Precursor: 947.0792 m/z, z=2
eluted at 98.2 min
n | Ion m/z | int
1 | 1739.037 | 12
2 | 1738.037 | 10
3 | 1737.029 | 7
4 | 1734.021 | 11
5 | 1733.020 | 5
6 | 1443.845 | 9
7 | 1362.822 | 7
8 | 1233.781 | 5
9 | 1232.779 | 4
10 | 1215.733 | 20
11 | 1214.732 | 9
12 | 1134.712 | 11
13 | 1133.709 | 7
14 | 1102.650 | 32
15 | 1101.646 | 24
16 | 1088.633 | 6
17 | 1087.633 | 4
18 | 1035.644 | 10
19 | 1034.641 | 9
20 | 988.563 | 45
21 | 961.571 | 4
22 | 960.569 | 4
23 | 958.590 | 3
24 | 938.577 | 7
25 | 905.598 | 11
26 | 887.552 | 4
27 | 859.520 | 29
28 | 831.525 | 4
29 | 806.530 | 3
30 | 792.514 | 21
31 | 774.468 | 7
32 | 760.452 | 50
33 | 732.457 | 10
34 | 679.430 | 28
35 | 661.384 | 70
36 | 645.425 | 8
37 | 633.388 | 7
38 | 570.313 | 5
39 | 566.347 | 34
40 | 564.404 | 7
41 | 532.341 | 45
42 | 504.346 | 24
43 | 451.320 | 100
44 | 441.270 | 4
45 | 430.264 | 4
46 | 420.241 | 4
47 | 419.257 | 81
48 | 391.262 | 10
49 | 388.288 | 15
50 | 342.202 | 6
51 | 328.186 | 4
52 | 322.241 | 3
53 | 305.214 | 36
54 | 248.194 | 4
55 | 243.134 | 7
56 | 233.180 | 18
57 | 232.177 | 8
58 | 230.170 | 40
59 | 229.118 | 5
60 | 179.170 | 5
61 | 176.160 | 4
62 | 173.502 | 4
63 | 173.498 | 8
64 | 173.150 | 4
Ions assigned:
451.32,y1 +K(tmtpro)
566.35,y2 +D
679.43,y3 +L
792.51,y4 +L
905.60,y5 +L
1034.64,y6 +E
1133.71,y7 +V
1232.78,y8 +V
419.26,b1 +(tmtpro)-N
532.34,b2 +I
661.38,b3 +E
760.45,b4 +V
859.52,b5 +V
988.56,b6 +E
1101.65,b7 +L
1214.73,b8 +L
391.26,a1
504.35,a2
633.39,a3
732.46,a4
831.53,a5
960.57,a6
229.12,int(EV)
243.13,int(IE)
328.19,int(EVV)
342.20,int(IEV)
441.27,int(IEVV)
305.21,tag ion
961.57,a6+i
1035.64,y6+i
1102.65,b7+i
1233.78,y8+i
Peptide call: (tmtpro)-NIEVVELLLDK(tmtpro)
ID confidence: confident
PTMs: a TMTpro tag on the N-terminus and a TMTpro tag on K11
Calculated mass: 1892.1480 Da
Matched intensity: 74%
Backbone bonds with an ion: 10 of 10
From protein: Kinase D-interacting substrate of 220 kDa (Kidins220, Q9EQG6)
Protein positions: 347-357

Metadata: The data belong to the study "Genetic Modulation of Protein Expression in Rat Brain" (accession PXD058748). Sample organism: Rattus norvegicus. Recorded for this sample: material: whole brain. Proteins were cut into peptides with trypsin. Run on Orbitrap Fusion, fragmented with HCD.